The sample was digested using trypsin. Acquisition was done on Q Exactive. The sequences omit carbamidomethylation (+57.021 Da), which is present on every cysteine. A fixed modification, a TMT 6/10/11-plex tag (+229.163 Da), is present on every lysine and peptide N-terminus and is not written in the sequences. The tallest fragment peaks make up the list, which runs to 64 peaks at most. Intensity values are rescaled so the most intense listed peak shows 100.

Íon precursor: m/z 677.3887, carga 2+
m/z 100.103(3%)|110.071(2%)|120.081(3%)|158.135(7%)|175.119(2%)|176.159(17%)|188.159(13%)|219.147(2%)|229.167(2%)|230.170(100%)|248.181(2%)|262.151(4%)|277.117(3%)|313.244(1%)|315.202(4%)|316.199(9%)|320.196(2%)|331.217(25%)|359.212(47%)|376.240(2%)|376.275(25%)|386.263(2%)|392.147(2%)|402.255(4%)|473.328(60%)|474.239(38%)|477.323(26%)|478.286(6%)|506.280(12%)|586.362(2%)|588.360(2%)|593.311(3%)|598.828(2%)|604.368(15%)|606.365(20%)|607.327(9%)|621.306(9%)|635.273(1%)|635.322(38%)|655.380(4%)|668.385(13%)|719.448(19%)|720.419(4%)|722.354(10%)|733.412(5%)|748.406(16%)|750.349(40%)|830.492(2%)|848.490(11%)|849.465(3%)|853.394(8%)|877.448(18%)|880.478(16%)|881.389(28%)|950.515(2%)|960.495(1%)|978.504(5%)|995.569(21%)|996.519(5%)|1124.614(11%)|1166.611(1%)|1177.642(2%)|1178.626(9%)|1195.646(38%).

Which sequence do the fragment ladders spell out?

A precursor at m/z 677.3887 with charge 2+ means a neutral mass of 1352.763 Da.

The y series is read from the C-terminus and starts from water plus a proton (19.018):
y1 376.275: +357.257 = K(+229.16)
y2 477.323: +101.048 = T
y3 606.365: +129.042 = E
y4 719.448: +113.083 = L/I
y5 848.490: +129.042 = E
Last y -> MH+ (whole peptide): 505.28 = perhaps E + F, after taking off the terminal +229.16 (order unknown)

b series from the N-terminal end, starting value H+ (1.007):
b1 359.212: +358.205 = E with the terminal +229.16
b2 506.280: +147.068 = F
b3 635.322: +129.042 = E
b4 748.406: +113.084 = L/I
b5 877.448: +129.042 = E
b6 978.504: +101.056 = T
From the final b ion to the full peptide (MH+, water subtracted): 357.26 = K(+229.16)

The matching peptide is EFEIETK; 1352.759 Da is its calculated mass. The mass differences alone cannot distinguish L from I.

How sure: 99%
Fragment matches: 230.170 [tag ion]; 359.212 [b1]; 635.322 [b3]; 477.323 [y2]; 376.275 [y1]; 331.217 [a1]; 606.365 [y3]; 719.448 [y4]; 877.448 [b5]; 748.406 [b4]; 668.385 [prec-H2O++]; 506.280 [b2]; 848.490 [y5]; 607.327 [a3]; 478.286 [a2]; 978.504 [b6]; 120.081 [immonium F]